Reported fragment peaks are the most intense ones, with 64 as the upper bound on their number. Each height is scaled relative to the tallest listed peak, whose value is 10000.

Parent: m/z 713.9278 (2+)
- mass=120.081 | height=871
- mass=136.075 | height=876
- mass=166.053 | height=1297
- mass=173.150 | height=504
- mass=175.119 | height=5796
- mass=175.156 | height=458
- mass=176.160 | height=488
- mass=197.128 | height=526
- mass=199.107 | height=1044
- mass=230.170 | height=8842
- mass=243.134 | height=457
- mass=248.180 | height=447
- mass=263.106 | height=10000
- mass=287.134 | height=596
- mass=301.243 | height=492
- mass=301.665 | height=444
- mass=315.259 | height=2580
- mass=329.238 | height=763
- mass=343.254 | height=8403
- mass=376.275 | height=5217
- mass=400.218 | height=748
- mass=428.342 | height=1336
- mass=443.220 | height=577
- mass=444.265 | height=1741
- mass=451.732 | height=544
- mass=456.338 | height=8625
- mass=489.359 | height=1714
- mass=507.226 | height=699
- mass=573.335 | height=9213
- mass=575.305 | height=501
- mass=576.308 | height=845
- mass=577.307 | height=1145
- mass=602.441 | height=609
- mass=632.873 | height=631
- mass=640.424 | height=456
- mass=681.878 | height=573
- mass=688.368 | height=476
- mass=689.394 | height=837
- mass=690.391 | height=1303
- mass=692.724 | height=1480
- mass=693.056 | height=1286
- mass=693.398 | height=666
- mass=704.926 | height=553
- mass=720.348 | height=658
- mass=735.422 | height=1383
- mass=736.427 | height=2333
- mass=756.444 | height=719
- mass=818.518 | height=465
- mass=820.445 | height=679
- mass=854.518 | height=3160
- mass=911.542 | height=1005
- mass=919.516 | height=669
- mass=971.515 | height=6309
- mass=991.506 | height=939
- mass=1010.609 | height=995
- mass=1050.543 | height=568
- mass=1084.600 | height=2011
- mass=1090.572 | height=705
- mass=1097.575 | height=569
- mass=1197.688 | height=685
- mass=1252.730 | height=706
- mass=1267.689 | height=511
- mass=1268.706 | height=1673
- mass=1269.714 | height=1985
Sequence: [TMT6plex]-LLPSVDGVLER (99%)
Mods: a TMT 6/10/11-plex tag on the N-terminus; Formula: C61[13C]4H112N15[15N]O19; Theoretical neutral mass: 1425.8394 Da; Error: +1.1 ppm; Share of listed intensity explained: 54%; Bond coverage: 8 of 10; Protein: L-seryl-tRNA(Sec) selenium transferase (selA, A0ABX6NFL0); Order taken from the database: P3-S4, L9-E10
Ions assigned: 573.335 is y5, 230.170 is intact tag, 456.338 is b2, 343.254 is b1, 971.515 is y9, 175.119 is y1, 854.518 is b6, 315.259 is a1, 1084.600 is y10, 428.342 is a2, 911.542 is b7, 1010.609 is b8, 400.218 is y3-17, 1252.730 is b10, 287.134 is y2-17, 704.926 is parent-18^2, 688.368 is y6, 243.134 is internal-LE, 640.424 is b4

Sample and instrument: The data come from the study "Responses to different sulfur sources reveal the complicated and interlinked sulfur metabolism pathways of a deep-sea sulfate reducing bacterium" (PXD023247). This one is from Oceanidesulfovibrio marinus. A sulfate-reducing bacterium isolated from deep-sea cold seep sediment was grown in sulfate-reducing medium with different added sulfur sources (sulfate, thiosulfate, sulfite, sulfide) or incubated in situ at a cold seep versus the laboratory, and its proteome was compared by TMT-labelled quantitative proteomics. The runs are high-pH reverse-phase fractions of a pooled TMT-labelled peptide mixture. Conditions of this sample: run type: fraction series; strain: CS1; material: cells. The peptides result from digestion with trypsin. Fragmentation: HCD; instrument: Q Exactive Plus.